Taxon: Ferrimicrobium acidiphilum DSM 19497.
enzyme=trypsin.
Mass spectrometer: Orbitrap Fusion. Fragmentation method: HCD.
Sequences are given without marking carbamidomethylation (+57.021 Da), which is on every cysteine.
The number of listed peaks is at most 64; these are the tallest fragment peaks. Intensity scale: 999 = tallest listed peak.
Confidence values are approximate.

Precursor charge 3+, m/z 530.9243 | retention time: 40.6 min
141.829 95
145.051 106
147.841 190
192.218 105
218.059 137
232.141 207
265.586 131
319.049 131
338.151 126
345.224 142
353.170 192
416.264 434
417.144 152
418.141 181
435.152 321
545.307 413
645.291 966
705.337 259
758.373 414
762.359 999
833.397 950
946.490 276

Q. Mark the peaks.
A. y(2) at 232.141 | y(3) at 345.224 | y(4) at 416.264 | y(5) at 545.307 | y(6) at 705.337 | y(6)^2+ at 353.170 | y(7) at 762.359 | y(8) at 833.397 | y(9) at 946.490 | b(4) at 435.152 | b(6) at 645.291 | b(7) at 758.373 | b(4)-H2O at 417.144 | int GC at 218.059 | int AGCE at 418.141

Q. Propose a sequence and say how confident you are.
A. N(deam)GFDPIIAGCEALGR (almost certain)

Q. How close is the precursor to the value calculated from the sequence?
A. That is an error of +0.2 ppm, since the calculated m/z is 530.9242.